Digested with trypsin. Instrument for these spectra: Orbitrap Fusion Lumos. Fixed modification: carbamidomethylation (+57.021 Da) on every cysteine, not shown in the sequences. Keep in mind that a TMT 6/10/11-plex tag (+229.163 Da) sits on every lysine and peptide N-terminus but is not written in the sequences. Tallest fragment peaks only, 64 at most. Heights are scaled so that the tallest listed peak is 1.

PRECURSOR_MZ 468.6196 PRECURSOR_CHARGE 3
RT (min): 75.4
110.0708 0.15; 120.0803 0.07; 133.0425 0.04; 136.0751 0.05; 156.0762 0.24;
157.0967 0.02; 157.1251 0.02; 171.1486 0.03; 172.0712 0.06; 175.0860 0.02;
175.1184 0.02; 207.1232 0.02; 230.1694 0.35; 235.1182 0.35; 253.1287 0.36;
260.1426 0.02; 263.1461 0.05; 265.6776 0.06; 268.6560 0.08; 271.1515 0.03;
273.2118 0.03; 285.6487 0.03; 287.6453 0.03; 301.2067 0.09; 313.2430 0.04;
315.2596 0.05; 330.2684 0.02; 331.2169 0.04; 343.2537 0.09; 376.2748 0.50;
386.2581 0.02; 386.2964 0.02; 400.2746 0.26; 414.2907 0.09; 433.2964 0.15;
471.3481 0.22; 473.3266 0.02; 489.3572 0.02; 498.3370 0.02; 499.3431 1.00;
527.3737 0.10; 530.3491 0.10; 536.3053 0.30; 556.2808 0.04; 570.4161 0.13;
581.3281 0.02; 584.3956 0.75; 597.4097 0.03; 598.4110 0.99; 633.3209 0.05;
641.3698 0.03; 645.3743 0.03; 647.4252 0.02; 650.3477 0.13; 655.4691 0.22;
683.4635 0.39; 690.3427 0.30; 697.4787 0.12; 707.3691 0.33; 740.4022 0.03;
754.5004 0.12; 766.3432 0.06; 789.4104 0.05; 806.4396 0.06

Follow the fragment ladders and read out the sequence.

The neutral mass of the precursor (m/z 468.6196, 3+) is 1402.837 Da.

Start at 19.018 (water plus a proton) and follow the y series from the C-terminus:
y1 376.2748: +357.2570 = K(+229.16)
y2 536.3053: +160.0305 = C(+57.02)
y3 650.3477: +114.0424 = N
y4 707.3691: +57.0214 = G
y5 806.4396: +99.0705 = V
Subtract the last y ion from the whole peptide (MH+): 597.40 = a gap, left open

With a proton (1.007) as the starting point, the b ladder from the N-terminus reads:
b1 343.2537: +342.2464 = L/I with the terminal +229.16
b2 400.2746: +57.0209 = G
b3 499.3431: +99.0685 = V
b4 598.4110: +99.0679 = V
b5 697.4787: +99.0677 = V
b6 754.5004: +57.0217 = G
Difference between MH+ less water and the last b ion: 631.33 = a gap, left open

IGVVVGNCK matches; calculated mass 1402.837 Da. The ladders do not distinguish L from I.

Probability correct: 99%
Ion assignments: 499.34: b3, 598.41: b4, 376.27: y1, 230.17: tag ion, 707.37: y4, 690.34: y4-NH3, 536.31: y2, 400.27: b2, 471.35: a3, 570.42: a4, 650.35: y3, 697.48: b5, 754.50: b6, 343.25: b1, 268.66: y2^2+, 172.07: internal GN, 806.44: y5, 789.41: y5-NH3, 315.26: a1, 633.32: y3-NH3, 133.04: imm. C(cam), 260.14: y2-NH3^2+, 157.10: internal GV